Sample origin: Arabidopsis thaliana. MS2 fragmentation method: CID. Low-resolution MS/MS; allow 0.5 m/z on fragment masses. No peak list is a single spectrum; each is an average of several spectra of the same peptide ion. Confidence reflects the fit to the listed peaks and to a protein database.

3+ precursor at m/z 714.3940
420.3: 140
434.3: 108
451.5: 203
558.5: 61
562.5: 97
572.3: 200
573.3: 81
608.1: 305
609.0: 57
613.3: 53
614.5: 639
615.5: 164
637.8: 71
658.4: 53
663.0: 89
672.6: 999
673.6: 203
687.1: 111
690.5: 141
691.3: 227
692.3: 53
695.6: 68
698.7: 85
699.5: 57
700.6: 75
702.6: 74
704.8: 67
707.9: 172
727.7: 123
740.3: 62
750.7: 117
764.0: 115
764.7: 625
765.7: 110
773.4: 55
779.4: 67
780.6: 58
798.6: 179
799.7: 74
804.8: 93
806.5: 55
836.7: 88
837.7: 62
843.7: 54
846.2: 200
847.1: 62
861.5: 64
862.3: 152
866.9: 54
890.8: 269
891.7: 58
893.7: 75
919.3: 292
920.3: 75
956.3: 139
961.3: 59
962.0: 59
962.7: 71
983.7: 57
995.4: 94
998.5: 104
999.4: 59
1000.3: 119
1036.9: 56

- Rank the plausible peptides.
  [+304.2054]-DRFLFC[+57.0215]AEAIYK[+304.2054] 99%

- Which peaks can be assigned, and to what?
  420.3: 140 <b(1)>
434.3: 108 <none>
451.5: 203 <y(1)>
558.5: 61 <none>
562.5: 97 <none>
572.3: 200 <b(6) 2+>
573.3: 81 <none>
608.1: 305 <b(7) 2+>
609.0: 57 <none>
613.3: 53 <none>
614.5: 639 <y(2)>
615.5: 164 <y(2) isotope>
637.8: 71 <none>
658.4: 53 <none>
663.0: 89 <none>
672.6: 999 <b(8) 2+>
673.6: 203 <none>
687.1: 111 <none>
690.5: 141 <none>
691.3: 227 <none>
692.3: 53 <none>
695.6: 68 <a(3)>
698.7: 85 <none>
699.5: 57 <none>
700.6: 75 <none>
702.6: 74 <none>
704.8: 67 <none>
707.9: 172 <b(9) 2+>
727.7: 123 <y(3)>
740.3: 62 <none>
750.7: 117 <none>
764.0: 115 <none>
764.7: 625 <b(10) 2+>
765.7: 110 <none>
773.4: 55 <none>
779.4: 67 <none>
780.6: 58 <none>
798.6: 179 <y(4)>
799.7: 74 <y(4) isotope>
804.8: 93 <none>
806.5: 55 <none>
836.7: 88 <b(4)>
837.7: 62 <none>
843.7: 54 <none>
846.2: 200 <b(11) 2+>
847.1: 62 <none>
861.5: 64 <none>
862.3: 152 <none>
866.9: 54 <none>
890.8: 269 <none>
891.7: 58 <none>
893.7: 75 <none>
919.3: 292 <none>
920.3: 75 <none>
956.3: 139 <none>
961.3: 59 <none>
962.0: 59 <none>
962.7: 71 <none>
983.7: 57 <b(5)>
995.4: 94 <none>
998.5: 104 <none>
999.4: 59 <none>
1000.3: 119 <none>
1036.9: 56 <none>

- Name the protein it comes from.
  Ribulose bisphosphate carboxylase large chain (rbcL, O03042), residues 216 to 227.